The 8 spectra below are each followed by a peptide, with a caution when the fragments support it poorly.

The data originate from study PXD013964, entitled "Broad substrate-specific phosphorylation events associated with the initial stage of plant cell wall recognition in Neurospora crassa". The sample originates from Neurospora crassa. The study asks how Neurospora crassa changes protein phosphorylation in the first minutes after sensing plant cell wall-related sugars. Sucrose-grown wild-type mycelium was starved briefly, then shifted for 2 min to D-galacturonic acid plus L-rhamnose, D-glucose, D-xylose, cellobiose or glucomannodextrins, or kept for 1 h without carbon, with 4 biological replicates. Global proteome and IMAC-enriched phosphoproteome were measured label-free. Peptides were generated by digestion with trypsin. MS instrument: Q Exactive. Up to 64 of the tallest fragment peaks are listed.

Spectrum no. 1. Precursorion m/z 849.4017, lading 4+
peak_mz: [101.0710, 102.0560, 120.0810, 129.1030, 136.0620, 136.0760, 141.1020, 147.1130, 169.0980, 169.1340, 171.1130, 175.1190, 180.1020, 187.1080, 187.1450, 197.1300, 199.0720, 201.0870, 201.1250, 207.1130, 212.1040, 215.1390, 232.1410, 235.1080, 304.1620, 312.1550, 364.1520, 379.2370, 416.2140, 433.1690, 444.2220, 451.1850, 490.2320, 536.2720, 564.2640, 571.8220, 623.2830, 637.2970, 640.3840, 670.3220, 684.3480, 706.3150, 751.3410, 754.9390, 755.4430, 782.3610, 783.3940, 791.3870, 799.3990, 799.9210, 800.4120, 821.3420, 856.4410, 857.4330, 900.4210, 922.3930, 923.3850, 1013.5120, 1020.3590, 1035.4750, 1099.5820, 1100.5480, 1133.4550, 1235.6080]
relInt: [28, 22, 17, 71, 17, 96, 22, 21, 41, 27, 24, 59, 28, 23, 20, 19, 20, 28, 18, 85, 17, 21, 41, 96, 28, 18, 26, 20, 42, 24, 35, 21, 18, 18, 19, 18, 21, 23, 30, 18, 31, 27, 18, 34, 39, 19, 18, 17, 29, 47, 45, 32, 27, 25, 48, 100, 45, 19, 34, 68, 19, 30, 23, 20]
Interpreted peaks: no assignments
Assignment: no peptide assigned
Precursor neutral mass: 3393.578 Da

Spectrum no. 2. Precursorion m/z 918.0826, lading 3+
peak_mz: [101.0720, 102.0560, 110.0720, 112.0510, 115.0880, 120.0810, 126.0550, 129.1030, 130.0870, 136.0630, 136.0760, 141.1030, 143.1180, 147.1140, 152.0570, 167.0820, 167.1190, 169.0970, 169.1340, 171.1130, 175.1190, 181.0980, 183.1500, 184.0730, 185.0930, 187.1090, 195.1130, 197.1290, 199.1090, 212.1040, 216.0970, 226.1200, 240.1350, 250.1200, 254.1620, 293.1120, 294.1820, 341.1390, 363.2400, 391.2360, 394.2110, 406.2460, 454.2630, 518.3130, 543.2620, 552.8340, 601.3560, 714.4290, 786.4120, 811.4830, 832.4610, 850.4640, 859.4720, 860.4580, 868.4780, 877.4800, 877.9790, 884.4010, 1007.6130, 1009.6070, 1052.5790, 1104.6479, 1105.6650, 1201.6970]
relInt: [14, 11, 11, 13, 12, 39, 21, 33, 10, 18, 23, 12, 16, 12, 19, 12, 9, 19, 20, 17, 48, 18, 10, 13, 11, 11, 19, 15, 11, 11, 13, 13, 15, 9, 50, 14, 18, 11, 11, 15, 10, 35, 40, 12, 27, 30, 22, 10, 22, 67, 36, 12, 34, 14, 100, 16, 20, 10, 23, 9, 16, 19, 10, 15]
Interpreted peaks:
811.4830	y7
175.1190	y1
120.0810	imm(F)
406.2460	y7 2+
552.8340	y10 2+
543.2620	b6-H2O
1007.6130	y9
601.3560	y11 2+
1104.6479	y10
294.1820	internal PPV
391.2360	internal PPPV
1201.6970	y11
240.1350	b3-H2O
518.3130	y4
102.0560	imm(E)
714.4290	y6
Assignment: GSIMTAPC[Carbamidomethyl]T[Phospho]PSGET[Phospho]PPPVPPVPVFR isolated at M+1
Confidence: 0.20
Alternatives: GSIMT[Phospho]APC[Carbamidomethyl]TPSGET[Phospho]PPPVPPVPVFR isolated at M+1 [0.15]; GSIMT[Phospho]APC[Carbamidomethyl]T[Phospho]PSGETPPPVPPVPVFR isolated at M+1 [0.15]; GS[Phospho]IMTAPC[Carbamidomethyl]TPSGET[Phospho]PPPVPPVPVFR isolated at M+1 [0.10]
Positional isomers that this scan does not fully resolve.
Precursor neutral mass: 2751.226 Da (M+1 peak)

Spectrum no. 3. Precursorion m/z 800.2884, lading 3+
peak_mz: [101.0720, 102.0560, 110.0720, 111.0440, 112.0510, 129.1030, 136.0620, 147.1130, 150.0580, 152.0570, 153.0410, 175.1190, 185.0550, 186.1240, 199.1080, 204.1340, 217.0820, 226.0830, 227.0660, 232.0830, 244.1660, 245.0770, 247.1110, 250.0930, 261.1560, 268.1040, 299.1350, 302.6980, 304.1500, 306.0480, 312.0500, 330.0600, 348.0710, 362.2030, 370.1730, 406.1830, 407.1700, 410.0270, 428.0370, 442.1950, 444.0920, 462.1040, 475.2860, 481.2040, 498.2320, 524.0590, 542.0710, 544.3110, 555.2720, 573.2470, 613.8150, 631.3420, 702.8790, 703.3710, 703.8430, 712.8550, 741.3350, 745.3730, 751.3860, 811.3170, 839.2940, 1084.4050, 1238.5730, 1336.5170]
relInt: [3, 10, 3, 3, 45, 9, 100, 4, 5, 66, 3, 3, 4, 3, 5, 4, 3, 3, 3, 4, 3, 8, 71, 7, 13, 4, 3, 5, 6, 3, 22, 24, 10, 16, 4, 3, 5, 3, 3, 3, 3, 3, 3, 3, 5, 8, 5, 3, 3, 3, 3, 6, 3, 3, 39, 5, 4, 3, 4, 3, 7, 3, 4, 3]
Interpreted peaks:
362.2030	y4
261.1560	y3
102.0560	imm(E)
129.1030	y1-H2O
631.3420	y7-H3PO4
147.1130	y1
204.1340	y2
1084.4050	b10-H3PO4
555.2720	b5
186.1240	y2-H2O
544.3110	y6-H3PO4
745.3730	y8-H3PO4
475.2860	y5
Assignment: IPTNEDS[Phospho]DDDEDENSS[Phospho]ITGGK isolated at M+1
Confidence: 0.60
Alternatives: IPTNEDS[Phospho]DDDEDENS[Phospho]SITGGK isolated at M+1 [0.20]; IPT[Phospho]NEDSDDDEDENSS[Phospho]ITGGK isolated at M+1 [0.05]
Positional isomers that this scan does not fully resolve.
Organism: Neurospora crassa
Precursor neutral mass: 2397.843 Da (M+1 peak)

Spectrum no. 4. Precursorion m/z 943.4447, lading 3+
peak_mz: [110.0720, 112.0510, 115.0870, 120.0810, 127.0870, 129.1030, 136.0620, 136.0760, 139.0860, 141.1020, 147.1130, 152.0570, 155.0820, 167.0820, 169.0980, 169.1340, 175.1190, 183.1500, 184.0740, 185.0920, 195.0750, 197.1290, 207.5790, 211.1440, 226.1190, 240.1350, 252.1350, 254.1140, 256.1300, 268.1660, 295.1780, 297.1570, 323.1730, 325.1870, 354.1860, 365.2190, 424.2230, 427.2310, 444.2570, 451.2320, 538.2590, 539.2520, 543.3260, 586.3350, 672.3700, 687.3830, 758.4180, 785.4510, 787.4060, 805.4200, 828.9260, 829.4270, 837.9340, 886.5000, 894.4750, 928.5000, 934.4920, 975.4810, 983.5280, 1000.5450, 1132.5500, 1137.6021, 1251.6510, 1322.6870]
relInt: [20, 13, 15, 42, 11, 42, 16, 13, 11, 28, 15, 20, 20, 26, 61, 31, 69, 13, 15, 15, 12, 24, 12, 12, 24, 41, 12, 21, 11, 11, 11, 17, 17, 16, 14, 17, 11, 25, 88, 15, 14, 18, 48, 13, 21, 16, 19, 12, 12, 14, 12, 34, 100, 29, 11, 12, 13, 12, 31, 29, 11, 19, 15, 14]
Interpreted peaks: no assignments
Assignment: unassigned
Precursor neutral mass: 2827.312 Da

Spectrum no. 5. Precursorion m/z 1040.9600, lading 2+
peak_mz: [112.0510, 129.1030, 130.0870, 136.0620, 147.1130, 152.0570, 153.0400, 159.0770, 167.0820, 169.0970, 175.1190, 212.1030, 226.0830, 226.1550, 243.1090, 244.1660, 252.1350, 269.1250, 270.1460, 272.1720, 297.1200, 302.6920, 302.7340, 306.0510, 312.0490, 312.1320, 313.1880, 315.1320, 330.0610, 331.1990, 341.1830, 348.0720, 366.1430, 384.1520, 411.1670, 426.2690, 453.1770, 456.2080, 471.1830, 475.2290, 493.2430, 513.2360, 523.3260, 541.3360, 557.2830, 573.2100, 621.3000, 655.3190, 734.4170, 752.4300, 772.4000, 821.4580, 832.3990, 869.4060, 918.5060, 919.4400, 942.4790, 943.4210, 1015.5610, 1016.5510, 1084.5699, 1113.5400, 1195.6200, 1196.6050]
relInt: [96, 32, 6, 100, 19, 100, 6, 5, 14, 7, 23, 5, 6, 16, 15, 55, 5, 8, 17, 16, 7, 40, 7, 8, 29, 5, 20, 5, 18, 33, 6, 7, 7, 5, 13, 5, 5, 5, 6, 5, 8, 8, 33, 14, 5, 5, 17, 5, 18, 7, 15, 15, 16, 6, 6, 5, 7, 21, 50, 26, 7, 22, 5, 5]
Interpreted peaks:
244.1660	y2
1015.5610	y10-H3PO4
523.3260	y5-H3PO4
129.1030	y1-H2O
1113.5400	y10
313.1880	y3-H3PO4
147.1130	y1
734.4170	y7-H3PO4
621.3000	y5
270.1460	b3-H2O
226.1550	y2-H2O
832.3990	y7
821.4580	y8-H3PO4
243.1090	internal ANG
411.1670	y3
513.2360	b6-NH3
493.2430	internal PPSPN
918.5060	y9-H3PO4
130.0870	y1-NH3
869.4060	b10-H3PO4
341.1830	b4-H2O
456.2080	b5-NH3
919.4400	y8
426.2690	y4-H3PO4
Assignment: LSSANGAAQS[Phospho]PPSPNPIS[Phospho]PK isolated at M+1
Confidence: 0.85
Molecular formula: C82H136N24O35P2
Organism: Neurospora crassa
Precursor neutral mass: 2079.905 Da (M+1 peak)

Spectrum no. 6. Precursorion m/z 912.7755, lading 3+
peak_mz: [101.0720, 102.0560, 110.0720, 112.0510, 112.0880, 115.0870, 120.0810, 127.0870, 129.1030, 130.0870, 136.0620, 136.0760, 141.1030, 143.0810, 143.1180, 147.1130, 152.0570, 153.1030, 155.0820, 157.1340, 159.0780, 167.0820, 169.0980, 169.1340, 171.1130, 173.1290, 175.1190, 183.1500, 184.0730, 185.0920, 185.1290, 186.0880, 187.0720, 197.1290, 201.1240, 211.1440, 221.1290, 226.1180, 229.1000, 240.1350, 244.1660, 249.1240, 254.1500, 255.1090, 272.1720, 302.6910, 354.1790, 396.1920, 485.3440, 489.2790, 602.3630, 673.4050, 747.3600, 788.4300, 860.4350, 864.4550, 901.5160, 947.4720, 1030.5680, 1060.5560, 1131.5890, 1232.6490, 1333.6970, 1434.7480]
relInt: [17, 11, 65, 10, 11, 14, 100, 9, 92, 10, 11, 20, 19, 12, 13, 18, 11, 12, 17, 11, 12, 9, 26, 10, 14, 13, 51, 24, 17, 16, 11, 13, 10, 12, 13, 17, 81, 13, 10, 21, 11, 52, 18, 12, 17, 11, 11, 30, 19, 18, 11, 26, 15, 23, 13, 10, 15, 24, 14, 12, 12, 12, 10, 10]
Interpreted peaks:
120.0810	imm(F)
221.1290	a2
110.0720	imm(H)
249.1240	b2
175.1190	y1
396.1920	b3
673.4050	y7
788.4300	y8
489.2790	y5
101.0720	imm(Q)
901.5160	y9
115.0870	internal AA-CO
159.0780	internal DA-CO
143.0810	internal AA
1232.6490	y12
157.1340	internal AL-CO
112.0880	imm(R-NH3)
102.0560	imm(E)
602.3630	y6
185.1290	internal AL
1434.7480	y14
187.0720	internal DA
1333.6970	y13
Assignment: TFFMKS[Phospho]QTHLTTTTELDALAATAR isolated at M+1
Confidence: 0.55
Alternatives: TFFMKSQT[Phospho]HLTTTTELDALAATAR isolated at M+1 [0.40]
Positional isomers that this scan does not fully resolve.
Organism: Neurospora crassa
Precursor neutral mass: 2735.305 Da (M+1 peak)

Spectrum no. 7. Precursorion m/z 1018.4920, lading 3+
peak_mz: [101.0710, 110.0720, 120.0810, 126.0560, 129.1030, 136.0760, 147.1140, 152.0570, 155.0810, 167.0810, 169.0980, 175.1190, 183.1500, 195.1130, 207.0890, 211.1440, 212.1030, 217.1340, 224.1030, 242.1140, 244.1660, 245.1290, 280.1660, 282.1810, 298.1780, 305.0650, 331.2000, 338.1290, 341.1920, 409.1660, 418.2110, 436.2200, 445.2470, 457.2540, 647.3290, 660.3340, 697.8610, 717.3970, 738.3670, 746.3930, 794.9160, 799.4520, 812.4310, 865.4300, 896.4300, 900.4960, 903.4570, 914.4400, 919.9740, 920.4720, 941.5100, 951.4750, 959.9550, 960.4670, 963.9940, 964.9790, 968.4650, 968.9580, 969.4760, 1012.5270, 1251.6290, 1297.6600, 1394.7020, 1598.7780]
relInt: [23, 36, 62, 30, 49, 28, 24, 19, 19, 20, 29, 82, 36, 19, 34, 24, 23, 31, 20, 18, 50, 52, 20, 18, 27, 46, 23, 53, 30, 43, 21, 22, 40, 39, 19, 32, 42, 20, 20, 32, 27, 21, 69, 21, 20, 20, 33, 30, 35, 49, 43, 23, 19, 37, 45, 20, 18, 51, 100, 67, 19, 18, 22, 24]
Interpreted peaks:
175.1190	y1
457.2540	y5
101.0710	imm(Q)
799.4520	y9
900.4960	y10
Assignment: AIQNGT[Phospho]PLSPTLAGISS[Phospho]PSQATSALAGPGAR isolated at M+2
Confidence: 0.10
Alternatives: AIQNGT[Phospho]PLS[Phospho]PTLAGISSPSQATSALAGPGAR isolated at M+2 [0.05]; AIQNGT[Phospho]PLSPTLAGIS[Phospho]SPSQATSALAGPGAR isolated at M+2 [0.05]; AIQNGTPLS[Phospho]PTLAGISS[Phospho]PSQATSALAGPGAR isolated at M+2 [0.05]
Positional isomers that this scan does not fully resolve.
Precursor neutral mass: 3052.454 Da (M+2 peak)

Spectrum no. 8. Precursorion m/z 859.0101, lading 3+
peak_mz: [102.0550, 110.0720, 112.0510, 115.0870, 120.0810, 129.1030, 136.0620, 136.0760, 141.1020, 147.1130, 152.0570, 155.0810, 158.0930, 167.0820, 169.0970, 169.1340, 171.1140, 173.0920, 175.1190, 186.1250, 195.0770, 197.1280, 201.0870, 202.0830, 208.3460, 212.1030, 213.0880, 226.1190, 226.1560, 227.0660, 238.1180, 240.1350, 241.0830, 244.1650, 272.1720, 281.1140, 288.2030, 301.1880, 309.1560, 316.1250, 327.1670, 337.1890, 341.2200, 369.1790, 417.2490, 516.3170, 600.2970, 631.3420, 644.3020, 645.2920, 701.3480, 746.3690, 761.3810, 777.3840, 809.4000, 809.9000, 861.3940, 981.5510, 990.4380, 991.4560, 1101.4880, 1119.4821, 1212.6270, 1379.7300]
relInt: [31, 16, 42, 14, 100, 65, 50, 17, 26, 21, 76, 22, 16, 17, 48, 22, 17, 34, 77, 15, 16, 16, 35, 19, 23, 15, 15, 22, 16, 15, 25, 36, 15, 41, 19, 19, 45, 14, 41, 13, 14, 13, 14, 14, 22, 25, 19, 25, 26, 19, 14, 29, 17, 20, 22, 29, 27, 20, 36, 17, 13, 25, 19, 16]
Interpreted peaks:
175.1190	y1
288.2030	y2
990.4380	y8
201.0870	b2
173.0920	a2
102.0550	imm(E)
746.3690	y6
861.3940	y7
1119.4821	y9
631.3420	y5
516.3170	y4
417.2490	y3
158.0930	y1-NH3
316.1250	internal SNN
Assignment: AESNNVEEDDAS[Phospho]LEEDDDVELR isolated at M+2
Confidence: 0.65
Alternatives: AES[Phospho]NNVEEDDASLEEDDDVELR isolated at M+2 [0.25]
Positional isomers that this scan does not fully resolve.
Organism: Neurospora crassa
Precursor neutral mass: 2574.008 Da (M+2 peak)